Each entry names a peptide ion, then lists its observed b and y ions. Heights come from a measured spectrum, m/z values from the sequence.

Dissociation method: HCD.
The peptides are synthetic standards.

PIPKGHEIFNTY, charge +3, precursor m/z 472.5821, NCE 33
```
182.081:1.00 y1
211.144:0.60 b2
283.129:0.19 y2
380.211:0.10 b7^2
436.753:0.13 b8^2
510.287:0.11 b9^2
567.309:0.08 b10^2
759.415:0.10 b7
872.499:0.07 b8
```

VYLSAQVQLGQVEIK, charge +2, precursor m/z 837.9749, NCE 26
```
147.113:0.17 y1
260.197:0.19 y2
263.139:1.00 b2
376.223:0.31 b3
389.239:0.23 y3
463.255:0.12 b4
488.308:0.19 y4
534.292:0.11 b5
571.332:0.03 y10^2
606.851:0.04 y11^2
616.366:0.09 y5
650.367:0.04 y12^2
662.351:0.24 b6
673.388:0.71 y6
706.909:0.18 y13^2
761.419:0.21 b7
786.472:0.46 y7
788.441:0.06 y14^2
889.478:0.09 b8
914.531:0.86 y8
1002.562:0.11 b9
1013.599:0.68 y9
1059.583:0.03 b10
1141.658:0.51 y10
1187.642:0.04 b11
1212.695:0.40 y11
1286.710:0.05 b12
1299.727:0.70 y12
1412.811:0.20 y13
1415.753:0.02 b13
```

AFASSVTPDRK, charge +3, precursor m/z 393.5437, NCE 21
```
147.113:0.01 y1
152.111:0.01 y2^2
219.113:0.17 b2
258.150:0.04 y4^2
290.150:0.02 b3
303.214:0.04 y2
308.674:0.03 y5^2
358.208:0.02 y6^2
377.182:0.01 b4
401.725:0.10 y7^2
418.241:0.01 y3
445.241:0.22 y8^2
464.214:0.01 b5
480.759:1.00 y9^2
515.294:0.27 y4
554.293:0.18 y10^2
563.282:0.01 b6
616.341:0.18 y5
715.410:0.04 y6
802.442:0.04 y7
889.474:0.02 y8
960.511:0.01 y9
```

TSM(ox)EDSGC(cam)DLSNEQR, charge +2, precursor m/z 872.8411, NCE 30
```
175.119:0.45 y1
303.178:0.23 y2
432.220:0.25 y3
546.263:0.40 y4
580.192:0.35 b5
633.295:0.78 y5
746.379:0.39 y6
778.801:0.35 y13^2
861.406:0.44 y7
1021.437:0.31 y8
1078.458:1.00 y9
1165.490:0.78 y10
1280.517:0.75 y11
1409.560:0.55 y12
```

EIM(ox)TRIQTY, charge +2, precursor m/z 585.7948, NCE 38
```
182.081:1.00 y1
243.134:0.11 b2
283.129:0.49 y2
324.163:0.10 b5^2
390.169:0.02 b3
411.187:0.03 y3
647.318:0.19 b5
680.373:0.21 y5
760.402:0.06 b6
781.420:0.62 y6
888.461:0.09 b7
928.456:0.34 y7
989.508:0.02 b8
```

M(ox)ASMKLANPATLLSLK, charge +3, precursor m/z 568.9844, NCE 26
```
147.113:0.08 y1
219.080:0.29 b2
260.197:0.03 y2
306.112:0.02 b3
347.229:0.10 y3
375.188:0.02 b7^2
421.771:1.00 y8^2
432.209:0.16 b8^2
460.313:0.11 y4
478.792:0.05 y9^2
480.736:0.18 b9^2
516.254:0.13 b10^2
566.778:0.02 b11^2
573.397:0.15 y5
634.900:0.08 y12^2
674.445:0.98 y6
678.331:0.06 b6
700.421:0.09 y13^2
743.937:0.51 y14^2
745.482:0.25 y7
749.368:0.22 b7
779.455:0.22 y15^2
842.535:0.94 y8
863.411:0.48 b8
956.578:0.12 y9
1027.615:0.09 y10
1140.699:0.02 y11
```